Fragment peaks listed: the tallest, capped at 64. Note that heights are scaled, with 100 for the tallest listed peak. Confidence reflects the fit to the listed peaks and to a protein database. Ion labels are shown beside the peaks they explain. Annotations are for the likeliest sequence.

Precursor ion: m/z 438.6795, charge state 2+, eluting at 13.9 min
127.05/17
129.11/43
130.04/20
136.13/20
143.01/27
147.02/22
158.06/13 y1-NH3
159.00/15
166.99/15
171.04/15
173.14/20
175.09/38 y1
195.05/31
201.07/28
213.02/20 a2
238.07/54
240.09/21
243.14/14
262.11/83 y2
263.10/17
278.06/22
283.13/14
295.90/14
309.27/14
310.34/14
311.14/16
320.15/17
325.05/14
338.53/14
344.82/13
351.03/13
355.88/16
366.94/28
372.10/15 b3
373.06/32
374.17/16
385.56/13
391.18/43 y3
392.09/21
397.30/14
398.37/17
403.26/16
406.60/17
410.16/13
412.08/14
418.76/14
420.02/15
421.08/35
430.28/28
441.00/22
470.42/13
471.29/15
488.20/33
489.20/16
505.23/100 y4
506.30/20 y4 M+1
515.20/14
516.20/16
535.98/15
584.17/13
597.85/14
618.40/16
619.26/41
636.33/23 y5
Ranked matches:
1. (pyro)-QEMNESR - 0.99
Monoisotopic mass: 875.3443 Da | Intensity explained: 25% | Cleavages seen: 5 of 6 | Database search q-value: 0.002

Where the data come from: The material is from Mus musculus. The study asks how the peripheral nerve myelin proteome changes with ageing in mice. Myelin fractions were isolated from pooled sciatic nerves of young (2-3 months) and old (18 months) mice, with three pools per age, and analysed by label-free proteomics. Recorded for this sample: strain: C57BL/6J; material: sciatic nerve myelin fraction (pooled nerves); extract: myelin isolated by sucrose gradient ultracentrifugation. Proteolysis was carried out with trypsin. Note that the data were acquired on Orbitrap Fusion Lumos with HCD fragmentation. Fragment masses are of low resolution, good to about 0.5 m/z.